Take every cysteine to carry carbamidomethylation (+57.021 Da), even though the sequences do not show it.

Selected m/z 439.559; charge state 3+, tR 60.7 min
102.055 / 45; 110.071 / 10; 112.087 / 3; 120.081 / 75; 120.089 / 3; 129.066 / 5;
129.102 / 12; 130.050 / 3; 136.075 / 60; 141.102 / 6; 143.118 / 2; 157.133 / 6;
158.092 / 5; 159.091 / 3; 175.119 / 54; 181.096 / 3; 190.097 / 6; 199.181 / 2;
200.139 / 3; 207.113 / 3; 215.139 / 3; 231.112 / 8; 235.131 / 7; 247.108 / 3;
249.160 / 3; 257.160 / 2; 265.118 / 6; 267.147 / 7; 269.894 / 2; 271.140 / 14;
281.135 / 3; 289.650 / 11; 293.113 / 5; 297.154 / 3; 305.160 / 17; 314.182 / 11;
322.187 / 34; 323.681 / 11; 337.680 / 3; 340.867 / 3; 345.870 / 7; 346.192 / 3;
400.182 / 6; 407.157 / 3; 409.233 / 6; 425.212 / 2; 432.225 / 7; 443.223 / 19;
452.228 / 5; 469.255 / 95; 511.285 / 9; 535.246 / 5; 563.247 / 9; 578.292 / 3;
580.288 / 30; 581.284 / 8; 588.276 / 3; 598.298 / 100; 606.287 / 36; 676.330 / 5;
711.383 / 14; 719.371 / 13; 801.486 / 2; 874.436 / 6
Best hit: AK(gg)EYLEFFR
Chance of being right: 99%
Formula: C62H89N15O17 | Monoisotopic mass: 1315.6561 Da | Intensity explained: 75% | Protein match: Zinc finger and BTB domain-containing protein 7A (Zbtb7a, O88939) | Residues: 157-165 | Precursor neutral mass: 1315.655 Da
Fragment matches:
- y1+, 175.119
- y2+, 322.187
- y3+, 469.255
- y3++, 235.131
- y4+, 598.298
- y5+, 711.383
- b2+, 314.182
- b3+, 443.223
- b4+, 606.287
- b5+, 719.371
- y1-NH3+, 158.092
- y2-NH3+, 305.160
- y3-NH3+, 452.228
- y4-H2O+, 580.288
- b2-NH3+, 297.154
- b3-H2O+, 425.212
- b4-H2O+, 588.276
- a4+, 578.292
- internal EY-CO, 265.118
- internal EY, 293.113
- internal K(gg)EY, 535.246
- immonium E, 102.055
- immonium R-NH3, 112.087
- immonium F, 120.081
- immonium Y, 136.075

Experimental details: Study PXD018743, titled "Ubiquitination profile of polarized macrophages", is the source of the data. organism=Mus musculus. The proteins underwent trypsin digestion. The instrument in this experiment was Q Exactive; ions were fragmented by HCD.